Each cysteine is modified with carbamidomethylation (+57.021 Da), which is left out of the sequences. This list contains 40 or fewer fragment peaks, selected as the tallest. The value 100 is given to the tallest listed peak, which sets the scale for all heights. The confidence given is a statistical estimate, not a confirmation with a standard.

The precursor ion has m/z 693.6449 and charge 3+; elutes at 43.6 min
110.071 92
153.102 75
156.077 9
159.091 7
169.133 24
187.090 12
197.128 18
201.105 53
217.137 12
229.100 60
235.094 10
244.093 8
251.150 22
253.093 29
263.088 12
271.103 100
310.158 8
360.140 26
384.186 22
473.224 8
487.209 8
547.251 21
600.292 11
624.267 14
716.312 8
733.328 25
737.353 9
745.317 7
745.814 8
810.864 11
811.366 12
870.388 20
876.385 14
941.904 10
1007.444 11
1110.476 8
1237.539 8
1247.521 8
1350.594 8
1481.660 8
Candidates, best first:
* VPMMLQDQEHHWYLHD, probability 0.99
Elemental formula: C93H131N25O26S2
Theoretical neutral mass: 2077.9139 Da
Cleavages seen: 9 of 15
Organism: Homo sapiens
Order taken from the database: V1-P2, L5-E9, H15-D16
Matched peaks: 110.07 is imm. H; 159.09 is imm. W; 169.13 is a2; 197.13 is b2; 201.11 is int(PM-CO); 229.10 is int(PM); 235.09 is int(MM-CO); 244.09 is int(QD); 251.15 is int(LH); 253.09 is y2-H2O; 263.09 is int(MM); 271.10 is y2; 310.16 is b3-H2O; 360.14 is int(PMM); 384.19 is y3; 473.22 is int(PMML); 487.21 is int(HWY); 547.25 is y4; 600.29 is int(HWYL); 624.27 is y9-NH3++; 716.31 is int(PMMLQD); 733.33 is y5; 745.32 is y11-H2O++; 745.81 is y11-NH3++; 810.86 is y12++; 811.37 is y12++ iso1; 870.39 is y6; 876.39 is y13++; 941.90 is y14++; 1007.44 is y7; 1247.52 is y9-NH3

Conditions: The material is from Homo sapiens. The method of fragmentation was HCD.